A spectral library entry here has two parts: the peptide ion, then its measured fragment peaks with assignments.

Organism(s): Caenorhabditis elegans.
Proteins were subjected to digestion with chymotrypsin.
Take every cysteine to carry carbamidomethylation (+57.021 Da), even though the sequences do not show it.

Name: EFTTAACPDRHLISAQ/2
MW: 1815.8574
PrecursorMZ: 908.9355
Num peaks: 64
147.0768 30 y_1
185.0924 33
201.1239 11 internal IS
212.1034 9
218.1140 16 y_2
231.1137 32
249.1240 92 a_2
251.1515 9 internal HL
256.1300 17
259.1086 25 b_2-H2O
277.1195 43 b_2
305.1472 11 y_3
314.1520 14
342.1460 20
345.1790 11 internal TTAA
360.1567 36 b_3-H2O
369.1903 11 internal PDR
378.1683 19 b_3
385.1757 9
415.1992 11
425.1837 33
443.1945 31
455.2075 9
461.2062 21 b_4-H2O
514.2341 18
532.2430 20 b_5-H2O
550.2522 9 b_5
574.3151 9
603.2815 10 b_6-H2O
619.3356 13 internal PDRHL
668.3764 10 y_6
677.8264 13
709.3246 14
780.3592 9
791.8873 16
824.4801 42 y_7
845.4598 12
891.4941 11
935.4921 9
1010.4521 18
1019.5305 15 y_9-NH3
1027.4801 9
1036.5592 100 y_9
1095.5452 9
1103.5524 10
1149.5068 32 b_10
1179.5654 10 y_10-NH3
1196.5936 52 y_10
1240.5607 20
1250.6213 11
1258.5743 31 a_11
1267.6299 84 y_11
1268.5472 9 b_11-H2O
1286.5673 63 b_11
1321.6541 9 y_12-NH3
1338.6688 49 y_12
1371.6593 32 a_12
1372.6440 16
1399.6335 9
1399.6526 25 b_12
1439.7134 30 y_13
1484.7452 14
1512.7535 10
1540.7587 16 y_14
ID confidence: 0.99

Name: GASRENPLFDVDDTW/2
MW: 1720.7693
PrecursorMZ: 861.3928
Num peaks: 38
155.0816 7
156.9575 5
159.0920 9 immonium W
183.1492 6
187.1075 15 internal DV-CO
188.0707 41
189.8385 6
205.0975 25 y_1
215.1030 14 internal DV
217.0829 6 internal DT
231.0621 8 internal DD
235.1075 11 internal FD-CO
245.0921 9
254.1501 15
263.1036 6 internal FD
306.1458 19 y_2
332.1094 15 internal DDT
337.7015 6
356.6736 17 b_7 2+
385.2458 20
399.2167 17
473.2399 17 internal PLFD
511.9770 6
546.2089 8
587.2913 18 a_6
615.2861 40 b_6
710.9924 7
797.4291 38 a_8
825.4233 37 b_8
837.5600 7
944.4965 45 a_9
972.4933 44 b_9
1087.5183 100 b_10
1120.7094 8
1181.0238 8
1186.5867 12 b_11
1301.6112 23 b_12
1416.6431 47 b_13
ID confidence: 0.99